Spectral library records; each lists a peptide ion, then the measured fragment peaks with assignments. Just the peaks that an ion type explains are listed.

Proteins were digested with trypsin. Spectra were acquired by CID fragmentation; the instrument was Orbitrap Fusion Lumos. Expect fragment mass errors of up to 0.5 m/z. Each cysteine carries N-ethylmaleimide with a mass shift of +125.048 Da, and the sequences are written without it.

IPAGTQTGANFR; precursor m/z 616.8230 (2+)
add_peak(560.11, 1.00) <y(11)++>
add_peak(607.78, 0.34) <precursor-H2O++>
add_peak(1022.47, 0.18) <y(10)>
add_peak(551.20, 0.15) <b(6)-NH3 or y(11)-H2O++>
add_peak(564.07, 0.13) <y(5)>
add_peak(951.16, 0.13) <y(9)>
add_peak(793.22, 0.12) <y(7)>
add_peak(665.08, 0.10) <y(6)>
add_peak(507.28, 0.06) <y(4)>
add_peak(550.10, 0.04) <b(6)-H2O>
add_peak(211.22, 0.03) <b(2)>
add_peak(436.28, 0.03) <y(3)>
Probability correct: 0.99